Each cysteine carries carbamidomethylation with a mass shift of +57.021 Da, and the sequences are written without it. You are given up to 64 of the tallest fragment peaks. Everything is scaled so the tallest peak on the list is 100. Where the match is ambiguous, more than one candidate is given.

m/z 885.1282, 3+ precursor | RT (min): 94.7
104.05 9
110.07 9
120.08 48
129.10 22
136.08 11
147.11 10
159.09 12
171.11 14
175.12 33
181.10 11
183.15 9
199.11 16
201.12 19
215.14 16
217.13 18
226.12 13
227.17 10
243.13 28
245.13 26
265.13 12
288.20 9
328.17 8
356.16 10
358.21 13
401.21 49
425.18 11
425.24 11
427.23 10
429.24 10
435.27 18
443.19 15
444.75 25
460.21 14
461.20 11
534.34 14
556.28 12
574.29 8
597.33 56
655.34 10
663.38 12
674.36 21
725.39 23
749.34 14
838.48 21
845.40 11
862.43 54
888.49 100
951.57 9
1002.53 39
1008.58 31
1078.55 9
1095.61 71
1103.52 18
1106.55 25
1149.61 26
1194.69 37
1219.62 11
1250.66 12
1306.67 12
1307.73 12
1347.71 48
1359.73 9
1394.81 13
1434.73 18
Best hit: KNYVEDIPFLSPTFNPQEVFIR
Confidence in the match: 99%
Alternative assignments: nothing close
Modified residues: none | Bond coverage: 14 of 21 | Organism: Homo sapiens | Residues the ladder does not order: K1-D6, P8-F9, P16-Q17
Peak labels: 888.49 -> y7, 862.43 -> b7, 1347.71 -> y11, 120.08 -> imm F, 1002.53 -> y8, 175.12 -> y1, 245.13 -> internal PF, 1149.61 -> y9, 1106.55 -> b9, 444.75 -> y7^2, 674.36 -> y11^2, 201.12 -> internal LS, 217.13 -> internal PF-CO, 435.27 -> y3, 1434.73 -> y12, 199.11 -> internal PT, 171.11 -> internal PT-CO, 534.34 -> y4, 749.34 -> b6, 226.12 -> b2-NH3, 358.21 -> internal IPF, 663.38 -> y5, 1306.67 -> b11, 1250.66 -> y10, 845.40 -> b7-NH3, 1219.62 -> b10, 136.08 -> imm Y, 181.10 -> internal PT-H2O, 288.20 -> y2, 1078.55 -> a9

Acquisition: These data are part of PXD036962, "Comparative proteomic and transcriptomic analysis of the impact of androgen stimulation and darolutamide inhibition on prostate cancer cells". The origin of the sample is Homo sapiens. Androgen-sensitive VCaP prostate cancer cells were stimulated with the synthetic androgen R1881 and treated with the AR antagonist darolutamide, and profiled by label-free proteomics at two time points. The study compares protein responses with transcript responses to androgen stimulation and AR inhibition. Recorded for this sample: strain: VCaP; material: prostate cancer cell line. Digestion enzyme: trypsin. Mass spectrometer Q Exactive Plus, fragmentation HCD.